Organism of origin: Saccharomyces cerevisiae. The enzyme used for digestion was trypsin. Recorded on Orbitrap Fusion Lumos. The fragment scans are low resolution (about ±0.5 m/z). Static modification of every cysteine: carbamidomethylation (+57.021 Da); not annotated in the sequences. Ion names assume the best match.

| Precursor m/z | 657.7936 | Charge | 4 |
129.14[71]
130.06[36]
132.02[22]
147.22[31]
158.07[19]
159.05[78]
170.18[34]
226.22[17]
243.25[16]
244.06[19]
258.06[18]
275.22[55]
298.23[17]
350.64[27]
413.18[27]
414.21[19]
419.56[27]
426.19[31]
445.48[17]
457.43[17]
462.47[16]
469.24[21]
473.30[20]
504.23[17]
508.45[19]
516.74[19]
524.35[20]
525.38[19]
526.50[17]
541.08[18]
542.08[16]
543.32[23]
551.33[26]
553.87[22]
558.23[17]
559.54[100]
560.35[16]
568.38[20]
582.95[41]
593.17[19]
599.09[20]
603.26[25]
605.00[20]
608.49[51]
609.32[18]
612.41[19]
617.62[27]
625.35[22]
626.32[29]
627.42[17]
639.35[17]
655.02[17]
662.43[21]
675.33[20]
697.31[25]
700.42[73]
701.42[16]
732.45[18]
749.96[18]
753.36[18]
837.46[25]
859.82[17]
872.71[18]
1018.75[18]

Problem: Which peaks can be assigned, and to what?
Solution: y(1) at 147.22, y(2) at 275.22, y(5) at 603.26, y(6) at 700.42, y(7) at 837.46, y(10)++ at 582.95, y(14)+++ at 559.54, b(4) at 543.32, y(1)-H2O at 129.14, b(3)-NH3 at 413.18, b(10)-H3PO4++ at 626.32, W immonium at 159.05, y(6) isotope at 701.42

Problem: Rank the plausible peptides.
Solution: WDKIELS(+79.97)DDS(+79.97)DVEVHPNVDKK
Posterior probability: 99%
Competing matches: -

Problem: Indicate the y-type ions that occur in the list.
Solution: y1, y2, y5, y6, y7, y10 and y14.